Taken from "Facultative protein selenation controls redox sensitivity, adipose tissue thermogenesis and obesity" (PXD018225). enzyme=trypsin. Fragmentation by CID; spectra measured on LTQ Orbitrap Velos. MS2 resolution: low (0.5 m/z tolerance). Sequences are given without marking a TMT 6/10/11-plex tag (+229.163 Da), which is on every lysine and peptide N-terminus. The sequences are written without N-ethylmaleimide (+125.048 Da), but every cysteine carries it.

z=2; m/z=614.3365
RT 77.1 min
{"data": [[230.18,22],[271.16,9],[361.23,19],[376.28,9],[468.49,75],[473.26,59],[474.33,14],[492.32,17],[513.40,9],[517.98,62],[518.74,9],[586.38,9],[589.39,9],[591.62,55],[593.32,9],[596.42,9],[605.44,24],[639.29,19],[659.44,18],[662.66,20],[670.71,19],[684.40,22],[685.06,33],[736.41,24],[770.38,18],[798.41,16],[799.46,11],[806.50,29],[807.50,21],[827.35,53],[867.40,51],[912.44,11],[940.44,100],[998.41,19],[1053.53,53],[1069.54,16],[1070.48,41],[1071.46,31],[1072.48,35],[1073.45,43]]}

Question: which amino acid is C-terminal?
R, that is, arginine.

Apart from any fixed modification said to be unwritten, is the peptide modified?
No, none to report.

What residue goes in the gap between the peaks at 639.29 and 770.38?
Observed 131.09, residue mass 131.04, matched to methionine (M).

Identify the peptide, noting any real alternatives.
1) MMFMGLIR	secure, 99%

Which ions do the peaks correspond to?
b6 (940.44) | b7 (1053.53) | b5 (827.35) | y7 (867.40) | precursor-H2O^2+ (605.44) | y6 (736.41) | b1 (361.23) | b3 (639.29) | b4 (770.38) | b2 (492.32) | a6 (912.44) | y5 (589.39) | y2-NH3 (271.16)

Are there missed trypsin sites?
None were missed.